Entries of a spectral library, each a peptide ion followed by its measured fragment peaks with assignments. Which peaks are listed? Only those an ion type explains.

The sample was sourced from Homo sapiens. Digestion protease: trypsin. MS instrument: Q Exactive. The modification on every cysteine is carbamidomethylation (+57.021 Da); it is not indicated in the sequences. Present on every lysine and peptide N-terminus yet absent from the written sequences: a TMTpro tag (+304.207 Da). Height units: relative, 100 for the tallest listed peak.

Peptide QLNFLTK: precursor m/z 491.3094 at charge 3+
433.273  47 b1
451.319  25 y1
546.353  23 b2
552.367  100 y2
660.399  71 b3
665.452  14 y3
779.471  11 a4
807.469  55 b4
Estimated confidence: 99%

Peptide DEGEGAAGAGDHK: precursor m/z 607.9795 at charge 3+
420.241  32 b1
451.320  100 y1
549.283  21 b2
588.379  59 y2
606.305  16 b3
735.347  18 b4
760.427  55 y4
792.370  69 b5
863.405  38 b6
888.484  34 y6
934.446  28 b7
991.466  25 b8
1234.547  66 b11
Estimated confidence: 99%

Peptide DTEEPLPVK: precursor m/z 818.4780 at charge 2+
420.241  18 b1
451.322  55 y1
521.287  11 b2
647.441  100 y3
650.330  19 b3
779.373  47 b4
857.576  47 y5
989.511  87 b6
1185.630  37 b8
Estimated confidence: 99%

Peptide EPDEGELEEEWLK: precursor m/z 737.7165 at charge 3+
259.093  21 int EE
434.255  28 b1
451.321  100 y1
564.403  68 y2
646.332  8 b3
750.481  34 y3
775.377  23 b4
832.398  10 b5
961.441  64 b6
1074.531  36 b7
1203.570  21 b8
1461.649  42 b10
Estimated confidence: 99%

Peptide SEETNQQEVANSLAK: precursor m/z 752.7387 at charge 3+
273.120  6 int ANS
357.176  3 int QEV
386.168  3 int QQE
392.247  3 b1
451.320  47 y1
472.215  1 int TNQQ
500.214  1 int NQQE
521.289  7 b2
522.358  100 y2
622.336  1 a3
632.321  2 b3-H2O
635.441  32 y3
650.332  23 b3
704.463  3 y4-H2O
722.474  25 y4
733.369  4 b4-H2O
819.490  11 y5-NH3
836.517  29 y5
847.410  3 b5-H2O
865.423  31 b5
890.528  16 y6-NH3
907.554  32 y6
989.595  7 y7-NH3
993.482  46 b6
1006.621  10 y7
1121.539  19 b7
1250.582  25 b8
1349.649  21 b9
1420.684  10 b10
Estimated confidence: 99%

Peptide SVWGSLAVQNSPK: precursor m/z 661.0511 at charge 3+
305.215  6 intact tag
330.140  5 int QNS
392.245  3 b1
451.319  27 y1
491.314  11 b2
548.372  100 y2
617.393  4 y3-H2O
635.403  21 y3
677.393  6 b3
734.415  11 b4
749.446  27 y4
803.436  38 b5-H2O
821.446  52 b5
860.479  15 y5-NH3
877.504  13 y5
916.520  5 b6-H2O
934.530  28 b6
1005.567  56 b7
1104.635  34 b8
Estimated confidence: 99%